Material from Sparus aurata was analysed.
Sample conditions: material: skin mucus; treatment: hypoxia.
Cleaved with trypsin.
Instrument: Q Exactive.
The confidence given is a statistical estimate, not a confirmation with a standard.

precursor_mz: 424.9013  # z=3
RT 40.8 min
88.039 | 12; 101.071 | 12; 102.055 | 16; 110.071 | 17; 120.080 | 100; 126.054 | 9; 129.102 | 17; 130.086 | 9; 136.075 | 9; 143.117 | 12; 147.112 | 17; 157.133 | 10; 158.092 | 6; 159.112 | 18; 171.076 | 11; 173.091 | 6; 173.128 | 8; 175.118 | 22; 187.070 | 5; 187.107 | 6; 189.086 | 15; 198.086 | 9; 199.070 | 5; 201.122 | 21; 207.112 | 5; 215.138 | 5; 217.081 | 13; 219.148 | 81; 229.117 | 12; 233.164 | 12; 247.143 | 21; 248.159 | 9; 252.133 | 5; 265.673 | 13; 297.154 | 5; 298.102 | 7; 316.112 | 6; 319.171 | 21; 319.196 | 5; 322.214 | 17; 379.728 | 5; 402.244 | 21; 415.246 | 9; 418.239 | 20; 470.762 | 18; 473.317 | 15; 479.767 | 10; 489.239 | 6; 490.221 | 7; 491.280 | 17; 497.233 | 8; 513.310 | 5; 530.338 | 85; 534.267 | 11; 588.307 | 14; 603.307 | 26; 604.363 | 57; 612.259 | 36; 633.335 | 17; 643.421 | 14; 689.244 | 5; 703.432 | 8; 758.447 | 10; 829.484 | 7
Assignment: QSVEADIGGLRK [almost certain, 99%]
Formula: C53H93N17O19
Matched intensity: 35%
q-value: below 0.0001
Measured neutral mass: 1271.682 Da
Order not fixed by the main ion series: Q1-V3, G9-R11
Labelled peaks:
- y1+, 147.11
- y4+, 473.32
- y5+, 530.34
- y5++, 265.67
- y6+, 643.42
- y6++, 322.21
- y7+, 758.45
- y7++, 379.73
- y8+, 829.48
- y8++, 415.25
- y9++, 479.77
- y1-H2O+, 129.10
- y1-NH3+, 130.09
- y5-NH3+, 513.31
- y9-H2O++, 470.76
- b2-H2O+, 198.09
- b2-NH3+, 199.07
- b3-H2O+, 297.15
- b5-H2O+, 497.23
- b6-H2O+, 612.26
- a1+, 101.07
- internal EAD-H2O, 298.10
- internal EAD, 316.11
- imm(D), 88.04
- imm(E), 102.06